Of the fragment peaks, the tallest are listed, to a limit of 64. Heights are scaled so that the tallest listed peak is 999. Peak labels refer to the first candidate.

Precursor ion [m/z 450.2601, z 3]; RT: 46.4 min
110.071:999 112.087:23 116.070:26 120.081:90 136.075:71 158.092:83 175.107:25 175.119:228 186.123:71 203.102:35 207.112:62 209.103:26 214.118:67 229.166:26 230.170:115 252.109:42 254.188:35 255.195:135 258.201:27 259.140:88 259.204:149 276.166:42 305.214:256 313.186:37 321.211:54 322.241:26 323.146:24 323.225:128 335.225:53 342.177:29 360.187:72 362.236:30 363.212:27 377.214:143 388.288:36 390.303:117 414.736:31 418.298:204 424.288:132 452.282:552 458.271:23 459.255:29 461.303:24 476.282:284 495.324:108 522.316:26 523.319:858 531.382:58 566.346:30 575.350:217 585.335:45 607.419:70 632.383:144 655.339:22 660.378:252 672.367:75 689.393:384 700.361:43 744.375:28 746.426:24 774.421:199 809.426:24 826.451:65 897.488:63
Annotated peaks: y1 = 175.12 | y2 = 276.17 | y3 = 377.21 | y4 = 476.28 | y5 = 575.35 | y6 = 689.39 | y7 = 826.45 | y8 = 897.49 | b1 = 452.28 | b2 = 523.32 | b3 = 660.38 | b4 = 774.42 | y1-NH3 = 158.09 | y2-NH3 = 259.14 | y3-NH3 = 360.19 | y4-H2O = 458.27 | y4-NH3 = 459.26 | y6-NH3 = 672.37 | y7-NH3 = 809.43 | a1 = 424.29 | a2 = 495.32 | a3 = 632.38 | a4 = 746.43 | TT-CO internal = 175.11 | NV-CO internal = 186.12 | TT internal = 203.10 | AH internal = 209.10 | NV internal = 214.12 | HN internal = 252.11 | NVV internal = 313.19 | AHN internal = 323.15 | H immonium = 110.07 | R-NH3 immonium = 112.09 | F immonium = 120.08 | intact tag = 305.21
Best match: [TMTpro]-FAHNVVTTR
Confidence: 99%
Other contenders: n/a
Chemical formula: C54[13C]7H98N16[15N]2O16
Precursor error: +0.1 ppm
Precursor neutral mass: 1347.758 Da

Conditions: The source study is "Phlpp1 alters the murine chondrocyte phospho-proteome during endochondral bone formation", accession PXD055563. The sample material stems from Mus musculus. Digested with trypsin. Instrument: Orbitrap Fusion Lumos.